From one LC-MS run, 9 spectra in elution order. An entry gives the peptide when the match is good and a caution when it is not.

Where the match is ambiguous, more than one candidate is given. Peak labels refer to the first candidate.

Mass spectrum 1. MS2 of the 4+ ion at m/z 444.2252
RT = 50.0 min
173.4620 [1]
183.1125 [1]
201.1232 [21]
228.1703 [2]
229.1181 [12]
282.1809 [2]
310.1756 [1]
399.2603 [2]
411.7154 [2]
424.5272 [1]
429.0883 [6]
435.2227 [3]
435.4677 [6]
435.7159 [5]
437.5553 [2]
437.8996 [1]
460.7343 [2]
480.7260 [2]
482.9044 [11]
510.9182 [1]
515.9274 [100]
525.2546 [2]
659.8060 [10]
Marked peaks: 201.12 (a2+); 228.17 (internal VK); 229.12 (b2+); 310.18 (b3-H2O+); 460.73 (y7++); 482.90 (y12+++); 515.93 (y13+++); 525.25 (y8++); 659.81 (y11++)
Proposed peptide: DLVKPGDENLREM[Oxidation]NK
Match confidence: good
Explained intensity: 82%
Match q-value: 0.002

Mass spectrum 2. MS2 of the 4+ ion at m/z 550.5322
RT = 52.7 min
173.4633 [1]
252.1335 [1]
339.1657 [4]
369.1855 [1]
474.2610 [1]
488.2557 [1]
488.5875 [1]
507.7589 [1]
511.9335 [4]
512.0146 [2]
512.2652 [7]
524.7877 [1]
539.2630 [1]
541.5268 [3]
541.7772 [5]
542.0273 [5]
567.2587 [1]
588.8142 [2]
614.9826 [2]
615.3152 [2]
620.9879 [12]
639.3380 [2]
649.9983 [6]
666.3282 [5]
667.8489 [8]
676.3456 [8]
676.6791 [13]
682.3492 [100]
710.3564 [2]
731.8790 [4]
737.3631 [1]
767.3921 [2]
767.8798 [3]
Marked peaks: none made
Proposed peptide: unassigned

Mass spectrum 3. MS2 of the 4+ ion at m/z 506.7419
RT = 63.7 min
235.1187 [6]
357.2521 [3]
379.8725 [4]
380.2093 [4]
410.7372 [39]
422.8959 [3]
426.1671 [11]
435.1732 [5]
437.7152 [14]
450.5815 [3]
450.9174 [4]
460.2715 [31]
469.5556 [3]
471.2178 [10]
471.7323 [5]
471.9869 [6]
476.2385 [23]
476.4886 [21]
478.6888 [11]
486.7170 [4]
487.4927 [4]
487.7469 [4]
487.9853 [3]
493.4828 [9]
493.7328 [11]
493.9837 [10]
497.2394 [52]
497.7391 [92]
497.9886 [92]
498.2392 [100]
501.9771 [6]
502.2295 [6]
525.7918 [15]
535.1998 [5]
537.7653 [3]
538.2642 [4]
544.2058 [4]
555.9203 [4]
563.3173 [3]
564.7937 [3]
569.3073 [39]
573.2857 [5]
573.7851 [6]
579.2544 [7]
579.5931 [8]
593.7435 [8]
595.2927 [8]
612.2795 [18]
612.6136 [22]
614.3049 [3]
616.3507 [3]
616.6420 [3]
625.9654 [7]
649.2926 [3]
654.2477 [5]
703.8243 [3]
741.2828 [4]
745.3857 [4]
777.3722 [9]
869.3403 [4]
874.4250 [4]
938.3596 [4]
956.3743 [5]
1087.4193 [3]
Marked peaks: 379.87 (y10+++); 380.21 (y10+++ 13C); 410.74 (y7++); 435.17 (b7-H2O++); 460.27 (y8++); 478.69 (b8-H2O++); 525.79 (y9++); 544.21 (b9-H2O++); 569.31 (y10++); 593.74 (b10-H2O++); 654.25 (b5-H2O+); 741.28 (b6-H2O+); 869.34 (b7-H2O+); 874.43 (y15-H2O++); 956.37 (b8-H2O+); 1087.42 (b9-H2O+)
Proposed peptide: EEEHFSQSMVPPPKPER
Match confidence: good
Explained intensity: 22%
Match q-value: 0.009

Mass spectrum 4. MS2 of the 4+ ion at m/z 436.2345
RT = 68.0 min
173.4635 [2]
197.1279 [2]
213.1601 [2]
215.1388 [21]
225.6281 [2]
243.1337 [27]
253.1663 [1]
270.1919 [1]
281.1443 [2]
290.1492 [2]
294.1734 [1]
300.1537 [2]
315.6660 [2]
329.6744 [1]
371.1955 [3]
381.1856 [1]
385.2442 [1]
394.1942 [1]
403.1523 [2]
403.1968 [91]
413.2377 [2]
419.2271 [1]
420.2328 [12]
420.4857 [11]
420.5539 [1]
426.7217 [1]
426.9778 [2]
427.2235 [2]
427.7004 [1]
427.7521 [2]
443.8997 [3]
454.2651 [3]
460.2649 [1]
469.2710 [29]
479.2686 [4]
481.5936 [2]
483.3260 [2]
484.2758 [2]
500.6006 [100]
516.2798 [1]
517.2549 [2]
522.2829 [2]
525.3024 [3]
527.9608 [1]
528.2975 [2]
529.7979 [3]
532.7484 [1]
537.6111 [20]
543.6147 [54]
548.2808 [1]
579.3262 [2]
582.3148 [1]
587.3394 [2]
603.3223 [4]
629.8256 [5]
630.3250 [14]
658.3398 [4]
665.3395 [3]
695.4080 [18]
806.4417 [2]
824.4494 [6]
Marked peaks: 215.14 (a2+); 225.63 (y3++); 243.13 (b2+); 281.14 (y4-H2O++); 290.15 (y4++); 300.15 (b3+); 371.20 (y6-CH4SO++); 385.24 (a4+); 394.19 (y6-H2O++); 403.20 (y6++); 413.24 (b4+); 420.23 (precursor-CH4SO++++); 420.49 (precursor-CH4SO++++ 13C); 443.90 (y11+++); 454.27 (internal PKLD); 460.26 (b9-H2O++); 469.27 (b9++); 481.59 (y12+++); 484.28 (b5+); 500.60 (y13+++); 517.25 (y8++); 543.61 (y14+++); 582.31 (b11++); 629.83 (y10++); 665.34 (y11++)
Proposed peptide: IEGLAPKLDPEEM[Oxidation]KR
Match confidence: firm
Explained intensity: 77%
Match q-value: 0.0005

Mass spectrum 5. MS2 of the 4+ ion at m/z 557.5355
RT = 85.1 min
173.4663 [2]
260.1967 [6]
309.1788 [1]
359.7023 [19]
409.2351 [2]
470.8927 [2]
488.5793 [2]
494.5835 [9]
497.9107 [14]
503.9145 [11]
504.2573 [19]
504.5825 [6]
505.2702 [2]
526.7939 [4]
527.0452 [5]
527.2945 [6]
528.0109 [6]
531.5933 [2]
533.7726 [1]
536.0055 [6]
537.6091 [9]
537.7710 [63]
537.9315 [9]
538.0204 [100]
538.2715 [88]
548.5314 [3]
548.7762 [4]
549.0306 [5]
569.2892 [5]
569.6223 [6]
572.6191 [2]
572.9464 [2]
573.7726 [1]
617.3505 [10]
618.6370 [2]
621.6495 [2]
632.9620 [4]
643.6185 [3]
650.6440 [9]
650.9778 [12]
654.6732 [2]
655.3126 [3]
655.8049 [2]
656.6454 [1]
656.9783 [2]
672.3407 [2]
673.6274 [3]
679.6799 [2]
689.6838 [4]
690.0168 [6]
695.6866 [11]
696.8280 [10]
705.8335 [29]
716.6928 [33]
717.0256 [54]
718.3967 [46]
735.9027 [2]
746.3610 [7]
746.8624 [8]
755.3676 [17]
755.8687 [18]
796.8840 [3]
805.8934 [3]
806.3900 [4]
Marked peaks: 260.20 (y2+); 309.18 (y5++); 359.70 (y6++); 409.24 (y7++); 470.89 (b13+++); 503.91 (b14+++); 504.26 (y17++++); 527.29 (internal QREL); 617.35 (y5+); 655.31 (b12++); 656.65 (b18+++); 656.98 (b18+++ 13C); 695.69 (y18+++); 696.83 (b13-H2O++); 705.83 (b13++); 718.40 (y6+); 746.36 (b14-H2O++); 746.86 (b14-H2O++ 13C); 755.37 (b14++); 755.87 (b14++ 13C); 796.88 (b15-H2O++); 805.89 (b15++); 806.39 (b15++ 13C)
Proposed peptide: AAATEHSQRELDTVTLEDIK
Match confidence: good
Explained intensity: 33%
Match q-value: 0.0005

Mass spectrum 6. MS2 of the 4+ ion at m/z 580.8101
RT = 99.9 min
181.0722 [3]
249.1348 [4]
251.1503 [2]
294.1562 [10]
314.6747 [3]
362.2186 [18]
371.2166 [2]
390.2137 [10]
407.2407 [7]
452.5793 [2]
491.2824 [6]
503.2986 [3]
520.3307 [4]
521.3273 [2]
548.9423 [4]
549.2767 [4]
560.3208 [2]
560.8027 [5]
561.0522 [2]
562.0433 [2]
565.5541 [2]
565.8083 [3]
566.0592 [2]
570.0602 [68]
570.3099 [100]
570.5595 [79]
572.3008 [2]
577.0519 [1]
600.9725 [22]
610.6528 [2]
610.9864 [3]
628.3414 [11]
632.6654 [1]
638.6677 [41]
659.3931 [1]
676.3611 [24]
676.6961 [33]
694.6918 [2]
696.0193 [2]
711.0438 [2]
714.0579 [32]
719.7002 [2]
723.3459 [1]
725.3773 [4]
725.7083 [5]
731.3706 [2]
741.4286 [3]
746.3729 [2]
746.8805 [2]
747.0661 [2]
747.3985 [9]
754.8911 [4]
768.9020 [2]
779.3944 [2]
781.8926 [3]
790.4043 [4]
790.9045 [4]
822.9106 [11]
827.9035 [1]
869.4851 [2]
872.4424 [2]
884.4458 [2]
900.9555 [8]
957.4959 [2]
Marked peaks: none made
Proposed peptide: no peptide assigned

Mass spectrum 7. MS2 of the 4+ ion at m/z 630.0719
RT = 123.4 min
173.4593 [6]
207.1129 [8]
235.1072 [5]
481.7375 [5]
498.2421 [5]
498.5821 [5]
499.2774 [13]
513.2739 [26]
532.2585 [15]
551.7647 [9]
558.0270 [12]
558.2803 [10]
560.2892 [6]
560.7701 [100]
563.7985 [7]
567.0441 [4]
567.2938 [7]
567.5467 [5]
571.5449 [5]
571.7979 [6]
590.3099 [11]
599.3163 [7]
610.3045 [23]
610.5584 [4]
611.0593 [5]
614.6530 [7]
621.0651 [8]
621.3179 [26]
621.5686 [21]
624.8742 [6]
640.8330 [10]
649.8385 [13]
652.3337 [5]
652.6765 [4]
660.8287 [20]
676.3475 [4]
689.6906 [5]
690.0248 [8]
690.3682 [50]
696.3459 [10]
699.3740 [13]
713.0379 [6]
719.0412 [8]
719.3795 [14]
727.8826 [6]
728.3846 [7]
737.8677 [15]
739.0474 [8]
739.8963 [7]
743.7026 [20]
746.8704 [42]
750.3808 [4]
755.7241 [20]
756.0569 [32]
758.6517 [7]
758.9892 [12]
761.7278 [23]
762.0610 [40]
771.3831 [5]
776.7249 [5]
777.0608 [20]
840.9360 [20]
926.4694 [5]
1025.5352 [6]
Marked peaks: 207.11 (a2+); 235.11 (b2+); 481.74 (y9++); 513.27 (b9++); 532.26 (y10++); 551.76 (y11-H2O++); 560.77 (y11++); 563.80 (b10++); 571.54 (y22++++); 571.80 (y22++++ 13C); 590.31 (b11-H2O++); 599.32 (b11++); 610.30 (y12++); 614.65 (y18+++); 640.83 (b12-H2O++); 649.84 (b12++); 660.83 (y13++); 690.37 (b13-H2O++); 696.35 (y14++); 699.37 (b13++); 719.04 (y21+++); 719.38 (y21+++ 13C); 727.88 (b14++); 728.38 (b14++ 13C); 737.87 (y15-H2O++); 746.87 (y15++); 761.73 (y22+++); 762.06 (y22+++ 13C); 926.47 (b8+); 1025.54 (b9+)
Proposed peptide: SFQEALHLVTATVGTERSGESAAR
Match confidence: good
Explained intensity: 61%
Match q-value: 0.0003

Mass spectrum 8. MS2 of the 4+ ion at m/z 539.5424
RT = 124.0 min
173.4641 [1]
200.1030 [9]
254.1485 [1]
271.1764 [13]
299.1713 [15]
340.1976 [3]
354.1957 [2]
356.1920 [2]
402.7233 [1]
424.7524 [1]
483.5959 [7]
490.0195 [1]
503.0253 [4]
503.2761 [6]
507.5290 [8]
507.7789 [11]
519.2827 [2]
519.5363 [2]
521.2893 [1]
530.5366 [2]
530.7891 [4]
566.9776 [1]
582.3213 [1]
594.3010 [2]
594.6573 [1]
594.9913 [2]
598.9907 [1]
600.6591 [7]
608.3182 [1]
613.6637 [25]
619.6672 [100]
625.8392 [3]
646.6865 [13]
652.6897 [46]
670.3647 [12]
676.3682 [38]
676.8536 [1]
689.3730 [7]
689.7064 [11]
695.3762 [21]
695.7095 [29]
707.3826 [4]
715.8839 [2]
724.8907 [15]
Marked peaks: 200.10 (b3+); 271.18 (a4+); 299.17 (b4+); 354.20 (b8++); 356.19 (b5+); 402.72 (b9++); 424.75 (y7++); 483.60 (y13+++); 507.53 (y19++++); 507.78 (y19++++ 13C); 521.29 (y14+++); 566.98 (y15+++); 582.32 (y10++); 594.30 (b7+); 600.66 (y16+++); 619.67 (y17+++); 625.84 (y11++); 652.69 (y18+++); 676.37 (y12++); 689.37 (b8-H2O+); 695.38 (y20+++); 695.71 (y20+++ 13C); 707.38 (b8+); 715.88 (y13-H2O++); 724.89 (y13++)
Proposed peptide: AGAVGTHLPTSSLDIFGDLRK
Match confidence: firm
Explained intensity: 78%
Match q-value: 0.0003

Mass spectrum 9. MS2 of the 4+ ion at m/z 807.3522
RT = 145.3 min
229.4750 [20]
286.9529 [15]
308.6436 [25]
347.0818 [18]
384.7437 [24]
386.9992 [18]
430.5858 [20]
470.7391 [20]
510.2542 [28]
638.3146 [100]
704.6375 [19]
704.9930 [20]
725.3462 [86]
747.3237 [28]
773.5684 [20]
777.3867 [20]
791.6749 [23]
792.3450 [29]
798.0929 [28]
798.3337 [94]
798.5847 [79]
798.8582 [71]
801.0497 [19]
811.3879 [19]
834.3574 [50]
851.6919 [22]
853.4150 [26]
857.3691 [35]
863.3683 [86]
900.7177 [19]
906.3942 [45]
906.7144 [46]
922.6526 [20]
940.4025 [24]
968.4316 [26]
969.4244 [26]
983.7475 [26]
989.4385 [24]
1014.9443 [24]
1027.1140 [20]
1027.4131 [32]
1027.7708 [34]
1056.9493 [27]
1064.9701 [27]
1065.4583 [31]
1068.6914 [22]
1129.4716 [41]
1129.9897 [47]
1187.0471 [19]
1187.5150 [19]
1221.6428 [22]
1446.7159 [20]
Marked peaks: 510.25 (y4+); 638.31 (y6+); 725.35 (y7+); 791.67 (b20+++); 834.36 (b21+++); 853.42 (y8+); 857.37 (b7+); 863.37 (b22+++); 906.39 (b15++); 968.43 (y9+); 1027.11 (b27+++); 1064.97 (b18++); 1129.47 (b19++)
Proposed peptide: MTVAHMWFDNQIHEADTTEDQSGATFDK picked at isotope +1
Match confidence: good
Explained intensity: 35%

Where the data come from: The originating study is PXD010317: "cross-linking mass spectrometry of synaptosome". The sample material stems from Mus musculus. Conditions of this sample: run type: fraction series; strain: C57BL/6; material: hippocampus; extract: synaptosome fraction; treatment: DSSO cross-linking; fraction: SCX fraction 17. Protease: trypsin. Spectra were acquired by CID fragmentation; the instrument was LTQ Orbitrap Elite.